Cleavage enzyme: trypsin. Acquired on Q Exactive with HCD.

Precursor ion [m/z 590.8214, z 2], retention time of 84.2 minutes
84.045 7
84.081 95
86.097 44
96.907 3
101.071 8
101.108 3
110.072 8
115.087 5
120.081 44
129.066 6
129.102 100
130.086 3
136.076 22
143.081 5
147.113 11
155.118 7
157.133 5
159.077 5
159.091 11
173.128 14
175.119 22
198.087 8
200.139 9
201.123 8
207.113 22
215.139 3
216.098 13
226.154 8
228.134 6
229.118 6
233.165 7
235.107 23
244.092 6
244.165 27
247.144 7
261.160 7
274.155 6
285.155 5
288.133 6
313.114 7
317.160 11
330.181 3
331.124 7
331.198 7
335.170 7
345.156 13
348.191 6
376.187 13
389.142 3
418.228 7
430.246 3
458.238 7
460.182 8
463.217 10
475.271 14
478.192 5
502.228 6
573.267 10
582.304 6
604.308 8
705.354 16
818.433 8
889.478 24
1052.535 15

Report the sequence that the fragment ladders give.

A neutral mass of 1179.628 Da follows from the precursor at m/z 590.8214 with charge 2+.

y series (read from the C-terminus; start 19.018, water plus a proton):
y1 147.113: +128.095 = K
y2 244.165: +97.052 = P
y3 331.198: +87.033 = S
y4 418.228: +87.030 = S
y5 604.308: +186.080 = W
y6 705.354: +101.046 = T
y7 818.433: +113.079 = L/I
y8 889.478: +71.045 = A
y9 1052.535: +163.057 = Y
Last y ion to MH+: 128.10 = K

The peptide comes out as KYAITWSSPK, calculated mass 1179.629 Da. The masses do not tell L from I, so that choice is not read from the ladders.

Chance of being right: 99%
Fragment matches: 147.113: y1 +K, 244.165: y2 +P, 331.198: y3 +S, 418.228: y4 +S, 604.308: y5 +W, 705.354: y6 +T, 818.433: y7 +I, 889.478: y8 +A, 1052.535: y9 +Y, 129.102: y1-H2O, 130.086: y1-NH3, 226.154: y2-H2O, 274.155: b2-H2O, 101.108: a1, 582.304: prec-NH3^2+, 348.191: internal YAI, 84.081: Imm-K-NH3, 86.097: Imm-L/I, 136.076: Imm-Y, 159.091: Imm-W